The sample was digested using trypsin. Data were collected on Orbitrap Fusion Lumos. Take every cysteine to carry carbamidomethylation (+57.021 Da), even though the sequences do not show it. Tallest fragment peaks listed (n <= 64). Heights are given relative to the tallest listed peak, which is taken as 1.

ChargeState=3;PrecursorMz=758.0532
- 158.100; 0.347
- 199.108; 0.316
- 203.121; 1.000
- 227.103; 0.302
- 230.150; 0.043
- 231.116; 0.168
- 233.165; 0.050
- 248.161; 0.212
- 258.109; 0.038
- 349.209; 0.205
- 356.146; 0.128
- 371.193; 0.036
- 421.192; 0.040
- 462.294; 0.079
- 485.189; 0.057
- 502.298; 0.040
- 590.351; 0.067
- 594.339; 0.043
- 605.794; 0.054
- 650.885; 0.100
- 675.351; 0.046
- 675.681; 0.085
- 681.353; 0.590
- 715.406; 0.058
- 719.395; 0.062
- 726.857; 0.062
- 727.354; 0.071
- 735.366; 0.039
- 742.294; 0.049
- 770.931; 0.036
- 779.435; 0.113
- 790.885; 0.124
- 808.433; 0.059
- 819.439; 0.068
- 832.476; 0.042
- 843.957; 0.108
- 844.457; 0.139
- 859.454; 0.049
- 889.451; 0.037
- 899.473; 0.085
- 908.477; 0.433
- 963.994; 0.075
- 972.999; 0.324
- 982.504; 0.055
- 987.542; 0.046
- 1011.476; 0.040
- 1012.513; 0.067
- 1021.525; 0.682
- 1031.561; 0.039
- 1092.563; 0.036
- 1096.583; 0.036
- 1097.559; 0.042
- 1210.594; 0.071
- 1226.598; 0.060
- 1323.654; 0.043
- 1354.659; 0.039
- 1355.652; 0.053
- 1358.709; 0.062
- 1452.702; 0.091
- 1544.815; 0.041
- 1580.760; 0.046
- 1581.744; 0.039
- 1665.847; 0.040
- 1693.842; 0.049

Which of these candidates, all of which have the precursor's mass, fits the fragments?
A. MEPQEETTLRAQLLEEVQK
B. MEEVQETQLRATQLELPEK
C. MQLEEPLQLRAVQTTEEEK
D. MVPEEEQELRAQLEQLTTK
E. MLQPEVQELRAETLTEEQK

Chosen: D (MVPEEEQELRAQLEQLTTK).

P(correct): 99%
Fragment assignments: 199.11 (PE-CO internal); 203.12 (a2); 227.10 (PE internal); 230.15 (y2-H2O); 231.12 (b2); 248.16 (y2); 258.11 (EQ internal); 349.21 (y3); 356.15 (PEE internal); 371.19 (QEL internal); 462.29 (y4); 485.19 (PEEE internal); 590.35 (y5); 594.34 (y10++); 650.89 (y11++); 681.35 (y17+++); 715.41 (y12++); 719.40 (y6); 742.29 (PEEEQE internal); 779.44 (y13++); 832.48 (y7); 843.96 (y14++); 844.46 (y14++ M+1); 899.47 (y15-H2O++); 908.48 (y15++); 963.99 (y16-H2O++); 973.00 (y16++); 1012.51 (y17-H2O++); 1021.53 (y17++)
Apparently also in the isolation window: MVNSNLASVEELKEIDVEVR, charge 3, m/z 758.73; its peaks: 502.30 (y4); 859.45 (y7); 987.54 (y8); 1358.71 (y11); 1544.82 (y13)